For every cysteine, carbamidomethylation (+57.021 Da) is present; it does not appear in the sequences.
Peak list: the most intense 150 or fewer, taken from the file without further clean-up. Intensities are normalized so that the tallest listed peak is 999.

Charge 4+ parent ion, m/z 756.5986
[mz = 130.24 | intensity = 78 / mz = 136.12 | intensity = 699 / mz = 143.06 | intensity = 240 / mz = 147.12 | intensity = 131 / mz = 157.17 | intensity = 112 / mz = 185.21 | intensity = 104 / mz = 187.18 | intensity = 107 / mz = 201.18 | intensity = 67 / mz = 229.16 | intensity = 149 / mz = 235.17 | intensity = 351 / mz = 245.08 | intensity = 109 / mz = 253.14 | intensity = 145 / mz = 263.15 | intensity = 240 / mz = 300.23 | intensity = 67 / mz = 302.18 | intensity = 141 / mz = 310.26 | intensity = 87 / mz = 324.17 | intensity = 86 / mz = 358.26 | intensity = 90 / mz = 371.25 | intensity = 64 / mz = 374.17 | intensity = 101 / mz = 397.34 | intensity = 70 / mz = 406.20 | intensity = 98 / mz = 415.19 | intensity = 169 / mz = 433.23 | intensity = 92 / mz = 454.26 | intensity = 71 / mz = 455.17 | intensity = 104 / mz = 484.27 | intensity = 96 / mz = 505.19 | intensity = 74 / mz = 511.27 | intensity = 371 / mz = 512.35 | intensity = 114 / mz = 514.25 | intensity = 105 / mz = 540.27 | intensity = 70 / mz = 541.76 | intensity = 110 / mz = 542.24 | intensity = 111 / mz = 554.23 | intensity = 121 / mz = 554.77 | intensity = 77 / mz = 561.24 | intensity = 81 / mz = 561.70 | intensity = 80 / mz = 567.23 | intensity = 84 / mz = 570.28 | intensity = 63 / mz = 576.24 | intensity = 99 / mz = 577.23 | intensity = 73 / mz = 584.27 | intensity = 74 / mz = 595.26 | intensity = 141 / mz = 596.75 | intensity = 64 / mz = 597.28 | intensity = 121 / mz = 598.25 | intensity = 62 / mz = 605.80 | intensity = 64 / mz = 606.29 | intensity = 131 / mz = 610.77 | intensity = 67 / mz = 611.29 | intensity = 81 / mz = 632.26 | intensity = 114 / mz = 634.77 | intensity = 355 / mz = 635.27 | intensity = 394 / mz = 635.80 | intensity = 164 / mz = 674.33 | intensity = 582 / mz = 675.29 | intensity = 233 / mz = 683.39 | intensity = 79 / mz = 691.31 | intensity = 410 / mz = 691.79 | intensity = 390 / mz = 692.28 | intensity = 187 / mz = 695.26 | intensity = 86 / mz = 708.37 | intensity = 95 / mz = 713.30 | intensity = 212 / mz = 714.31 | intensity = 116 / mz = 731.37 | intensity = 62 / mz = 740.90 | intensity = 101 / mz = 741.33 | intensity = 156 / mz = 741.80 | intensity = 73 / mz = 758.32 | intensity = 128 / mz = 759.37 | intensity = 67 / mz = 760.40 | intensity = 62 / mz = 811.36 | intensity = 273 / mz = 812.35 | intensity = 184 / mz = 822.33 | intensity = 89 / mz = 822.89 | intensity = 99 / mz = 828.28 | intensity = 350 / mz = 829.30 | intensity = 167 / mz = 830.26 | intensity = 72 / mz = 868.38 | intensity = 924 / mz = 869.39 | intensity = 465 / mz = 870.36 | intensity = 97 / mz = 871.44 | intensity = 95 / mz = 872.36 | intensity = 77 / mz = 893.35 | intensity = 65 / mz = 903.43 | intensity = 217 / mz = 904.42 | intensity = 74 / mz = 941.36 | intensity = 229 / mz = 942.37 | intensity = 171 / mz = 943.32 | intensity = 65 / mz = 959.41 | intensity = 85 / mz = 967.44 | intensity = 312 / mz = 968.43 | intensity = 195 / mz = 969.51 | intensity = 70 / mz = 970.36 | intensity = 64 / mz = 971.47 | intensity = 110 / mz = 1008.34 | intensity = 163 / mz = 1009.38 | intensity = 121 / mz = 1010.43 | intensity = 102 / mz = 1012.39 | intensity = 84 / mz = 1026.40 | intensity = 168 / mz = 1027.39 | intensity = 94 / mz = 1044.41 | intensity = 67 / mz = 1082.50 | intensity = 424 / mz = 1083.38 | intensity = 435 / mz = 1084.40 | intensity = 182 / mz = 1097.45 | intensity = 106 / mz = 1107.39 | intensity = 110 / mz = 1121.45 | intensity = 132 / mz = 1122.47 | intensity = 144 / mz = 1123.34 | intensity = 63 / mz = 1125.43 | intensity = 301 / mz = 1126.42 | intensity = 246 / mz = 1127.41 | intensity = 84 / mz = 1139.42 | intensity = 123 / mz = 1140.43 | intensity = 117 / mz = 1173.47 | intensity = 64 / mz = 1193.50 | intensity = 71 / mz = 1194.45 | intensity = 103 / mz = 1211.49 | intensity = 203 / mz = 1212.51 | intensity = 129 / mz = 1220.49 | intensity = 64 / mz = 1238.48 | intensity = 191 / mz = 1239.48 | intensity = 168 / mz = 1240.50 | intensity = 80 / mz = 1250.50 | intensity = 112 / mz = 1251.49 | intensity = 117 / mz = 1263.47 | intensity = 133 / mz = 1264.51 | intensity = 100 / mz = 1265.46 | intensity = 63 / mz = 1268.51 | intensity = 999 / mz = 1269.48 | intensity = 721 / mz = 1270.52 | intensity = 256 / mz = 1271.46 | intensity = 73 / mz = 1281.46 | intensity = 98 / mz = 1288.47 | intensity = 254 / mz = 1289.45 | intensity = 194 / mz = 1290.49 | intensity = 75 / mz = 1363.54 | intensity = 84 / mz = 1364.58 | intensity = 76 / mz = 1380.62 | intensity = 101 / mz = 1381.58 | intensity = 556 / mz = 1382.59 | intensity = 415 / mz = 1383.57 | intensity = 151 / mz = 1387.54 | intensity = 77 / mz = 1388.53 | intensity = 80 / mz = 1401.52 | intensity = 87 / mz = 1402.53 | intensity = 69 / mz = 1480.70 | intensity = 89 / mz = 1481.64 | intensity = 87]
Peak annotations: 147.12 = y1, 310.26 = y2, 397.34 = y3, 454.26 = y4, 511.27 = y5, 674.33 = y6, 811.36 = y7, 406.20 = y7 2+, 868.38 = y8, 967.44 = y9, 1082.50 = y10, 1211.49 = y11, 606.29 = y11 2+, 1268.51 = y12, 635.27 = y12 2+, 1381.58 = y13, 691.79 = y13 2+, 1480.70 = y14, 741.33 = y14 2+, 822.89 = y15 2+, 1097.45 = y20 2+, 143.06 = b2, 371.25 = b4, 1083.38 = b10, 1281.46 = b12, 1380.62 = b13, 1193.50 = y11-H2O, 1194.45 = y11-NH3, 1250.50 = y12-H2O, 1251.49 = y12-NH3, 611.29 = b6-H2O, 1263.47 = b12-H2O, 542.24 = b10 2+ or y10 2+, 971.47 = b18 2+ or y18 2+, 136.12 = immonium Y, 512.35 = y5 isotope, 675.29 = y6 isotope, 812.35 = y7 isotope, 869.39 = y8 isotope, 1084.40 = b10 isotope, 1212.51 = y11 isotope, 1264.51 = b12-H2O isotope, 1269.48 = y12 isotope, 1382.59 = y13 isotope, 1481.64 = y14 isotope
Match: AAIDEEMAHDPTVYVLGEDVGHYGGSYK [0.99]
Mods: none
Theoretical neutral mass: 3022.3655 Da
Mass error: -0.1 ppm
Explained intensity: 48%
Stretches of unproven order: I3-D4, E5-A8, H9-D10, P11-T12

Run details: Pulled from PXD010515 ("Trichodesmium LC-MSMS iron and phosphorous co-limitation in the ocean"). Origin (species): Trichodesmium erythraeum IMS101. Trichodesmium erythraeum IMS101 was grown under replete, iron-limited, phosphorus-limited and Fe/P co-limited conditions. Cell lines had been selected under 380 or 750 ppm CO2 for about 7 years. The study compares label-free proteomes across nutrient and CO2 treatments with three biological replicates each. Sample details: strain: IMS101. Cleaved with trypsin. What were the spectra measured on? Orbitrap Fusion. Fragment m/z values are accurate only to about 0.5.